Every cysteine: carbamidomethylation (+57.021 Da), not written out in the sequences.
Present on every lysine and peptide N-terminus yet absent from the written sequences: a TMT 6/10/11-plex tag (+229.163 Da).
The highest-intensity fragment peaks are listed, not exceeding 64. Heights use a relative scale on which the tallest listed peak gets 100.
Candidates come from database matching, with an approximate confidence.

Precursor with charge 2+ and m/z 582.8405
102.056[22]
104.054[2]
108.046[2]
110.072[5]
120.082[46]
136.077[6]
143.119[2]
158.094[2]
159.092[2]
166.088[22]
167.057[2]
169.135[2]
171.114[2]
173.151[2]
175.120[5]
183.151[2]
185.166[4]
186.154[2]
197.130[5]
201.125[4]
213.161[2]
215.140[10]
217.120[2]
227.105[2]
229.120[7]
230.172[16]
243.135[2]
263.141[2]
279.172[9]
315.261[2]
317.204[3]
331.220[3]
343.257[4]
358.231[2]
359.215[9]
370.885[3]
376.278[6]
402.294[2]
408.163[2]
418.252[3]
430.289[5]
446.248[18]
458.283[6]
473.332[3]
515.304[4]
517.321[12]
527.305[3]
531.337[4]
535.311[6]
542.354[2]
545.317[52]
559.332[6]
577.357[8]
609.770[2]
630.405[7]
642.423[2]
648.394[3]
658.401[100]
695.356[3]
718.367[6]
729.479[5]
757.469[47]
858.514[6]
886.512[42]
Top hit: ESVLVELF
Estimated confidence: uncertain
Competing matches: ESVIVELF (uncertain)
Neutral mass: 1163.666 Da
Fragment ions, assuming the first: [(166.088, "y1"), (279.172, "y2"), (359.215, "b1"), (446.248, "b2"), (545.317, "b3"), (658.401, "b4"), (757.469, "b5"), (886.512, "b6"), (527.305, "b3-H2O"), (331.220, "a1"), (418.252, "a2"), (517.321, "a3"), (630.405, "a4"), (729.479, "a5"), (858.514, "a6"), (185.166, "internal VL-CO"), (201.125, "internal VE-CO"), (213.161, "internal VL"), (215.140, "internal EL-CO"), (229.120, "internal VE"), (243.135, "internal EL"), (102.056, "imm E"), (120.082, "imm F"), (230.172, "intact tag")]

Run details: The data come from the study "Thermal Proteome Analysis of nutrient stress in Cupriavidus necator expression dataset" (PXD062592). The sample is from Cupriavidus necator H16. Conditions of this sample: strain: H16; material: cells. Enzyme: trypsin. Measurements were performed with Q Exactive as the instrument. Fragment peaks have been charge-reduced to 1+ wherever their charge could be determined.